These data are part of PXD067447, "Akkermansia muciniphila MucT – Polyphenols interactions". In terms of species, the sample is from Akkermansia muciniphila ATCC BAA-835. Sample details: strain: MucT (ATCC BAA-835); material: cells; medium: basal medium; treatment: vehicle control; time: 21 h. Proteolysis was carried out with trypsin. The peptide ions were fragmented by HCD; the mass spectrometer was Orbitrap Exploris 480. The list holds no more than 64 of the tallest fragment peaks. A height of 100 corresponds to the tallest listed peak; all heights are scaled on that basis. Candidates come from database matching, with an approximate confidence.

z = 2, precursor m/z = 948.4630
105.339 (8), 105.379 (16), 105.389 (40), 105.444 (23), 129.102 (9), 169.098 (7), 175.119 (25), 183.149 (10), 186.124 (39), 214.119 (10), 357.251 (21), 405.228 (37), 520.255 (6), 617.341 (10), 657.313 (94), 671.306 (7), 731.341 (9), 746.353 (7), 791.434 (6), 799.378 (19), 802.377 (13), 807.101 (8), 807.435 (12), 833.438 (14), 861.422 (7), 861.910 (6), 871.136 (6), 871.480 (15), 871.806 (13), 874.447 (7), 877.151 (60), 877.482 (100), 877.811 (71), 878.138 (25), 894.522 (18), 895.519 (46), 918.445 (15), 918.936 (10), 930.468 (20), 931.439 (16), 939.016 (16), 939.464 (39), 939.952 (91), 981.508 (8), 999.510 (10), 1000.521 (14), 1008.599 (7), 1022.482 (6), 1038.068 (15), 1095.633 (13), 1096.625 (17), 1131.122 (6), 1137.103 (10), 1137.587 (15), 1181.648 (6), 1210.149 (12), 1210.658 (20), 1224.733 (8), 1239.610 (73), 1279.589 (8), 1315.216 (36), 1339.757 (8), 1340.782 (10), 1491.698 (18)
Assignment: RFAIEQEIHDHDMVR
Confidence in the match: high, 90%
Elemental formula: C81H126N26O25S | Calculated mass: 1894.9108 Da | Matched intensity: 31% | Bonds covered: 6 of 14 | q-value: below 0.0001 | Taxon: Akkermansia muciniphila | Measured neutral mass: 1894.911 Da
Ions assigned:
y5	657.31
precursor-17(2+)	939.95
b10	1239.61
precursor-18(2+)	939.46
y3	405.23
y1	175.12
b12	1491.70
b5	617.34
y10	1279.59
b12(2+)	746.35
b7	874.45
y8	1022.48
y4	520.26